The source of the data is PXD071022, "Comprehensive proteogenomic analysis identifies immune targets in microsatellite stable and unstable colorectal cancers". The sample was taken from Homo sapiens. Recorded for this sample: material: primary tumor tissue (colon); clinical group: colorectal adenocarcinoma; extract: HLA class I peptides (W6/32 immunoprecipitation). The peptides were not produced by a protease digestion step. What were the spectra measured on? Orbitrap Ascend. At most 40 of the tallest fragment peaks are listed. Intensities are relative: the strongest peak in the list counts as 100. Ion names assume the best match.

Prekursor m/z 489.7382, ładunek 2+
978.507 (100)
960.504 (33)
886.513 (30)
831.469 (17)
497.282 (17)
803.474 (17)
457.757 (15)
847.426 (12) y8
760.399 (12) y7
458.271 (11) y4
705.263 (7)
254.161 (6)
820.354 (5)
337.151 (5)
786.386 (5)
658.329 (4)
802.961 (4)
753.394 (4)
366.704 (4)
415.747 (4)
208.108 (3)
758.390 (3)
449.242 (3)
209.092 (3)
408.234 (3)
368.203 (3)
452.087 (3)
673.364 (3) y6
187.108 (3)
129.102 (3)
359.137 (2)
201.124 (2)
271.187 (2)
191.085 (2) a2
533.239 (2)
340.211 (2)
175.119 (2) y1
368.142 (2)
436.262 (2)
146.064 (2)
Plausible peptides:
1. MSSSQPVSR | 0.90
Modified residues: none | Elemental formula: C38H67N13O15S | Calculated monoisotopic mass: 977.4600 Da | Mass error: +1.9 ppm | Intensity explained: 12% | Cleavages seen: 5 of 8 | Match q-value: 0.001 | Protein's organism: Homo sapiens | Observed mass: 977.462 Da | Order taken from the database: S4-Q5, P6-S8